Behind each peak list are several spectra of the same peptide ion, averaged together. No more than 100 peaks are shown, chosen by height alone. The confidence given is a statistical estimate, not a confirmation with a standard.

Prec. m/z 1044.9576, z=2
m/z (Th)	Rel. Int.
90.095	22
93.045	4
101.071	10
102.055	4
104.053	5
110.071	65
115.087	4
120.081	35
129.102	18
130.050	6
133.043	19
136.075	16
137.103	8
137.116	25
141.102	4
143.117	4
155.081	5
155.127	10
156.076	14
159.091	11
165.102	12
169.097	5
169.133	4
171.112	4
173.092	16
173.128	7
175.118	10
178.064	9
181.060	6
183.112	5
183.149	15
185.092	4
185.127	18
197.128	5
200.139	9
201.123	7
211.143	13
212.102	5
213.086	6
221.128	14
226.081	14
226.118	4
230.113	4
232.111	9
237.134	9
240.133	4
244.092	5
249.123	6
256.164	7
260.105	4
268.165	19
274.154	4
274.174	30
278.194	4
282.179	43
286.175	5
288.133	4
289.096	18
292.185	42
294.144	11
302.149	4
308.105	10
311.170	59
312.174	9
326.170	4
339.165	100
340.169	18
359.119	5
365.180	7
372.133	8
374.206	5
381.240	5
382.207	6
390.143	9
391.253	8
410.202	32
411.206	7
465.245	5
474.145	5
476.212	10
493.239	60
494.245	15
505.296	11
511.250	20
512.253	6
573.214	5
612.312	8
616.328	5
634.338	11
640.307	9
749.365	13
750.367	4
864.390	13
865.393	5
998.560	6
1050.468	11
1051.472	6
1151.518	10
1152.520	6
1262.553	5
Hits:
1) QNLATFC(cam)QTWDDENVHK(-nh3) - possible
Annotated peaks: 339.165: b(3)-NH3, 110.071: imm(H), 120.081: imm(F), 410.202: b(4)-NH3, 511.250: b(5)-NH3, 133.043: imm(C(cam)), 268.165: internal LAT-H2O, 340.169: b(3)-NH3 isotope, 226.081: b(2)-NH3, 159.091: imm(W), 101.071: a(1), 390.143: internal C(cam)QT, 372.133: internal C(cam)QT-H2O, 411.206: b(4)-NH3 isotope, 512.253: b(5)-NH3 isotope, 286.175: internal LAT, 474.145: internal DDEN, 359.119: internal DEN, 102.055: imm(E)

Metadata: The sample is from Escherichia coli. Peptides were fragmented with HCD.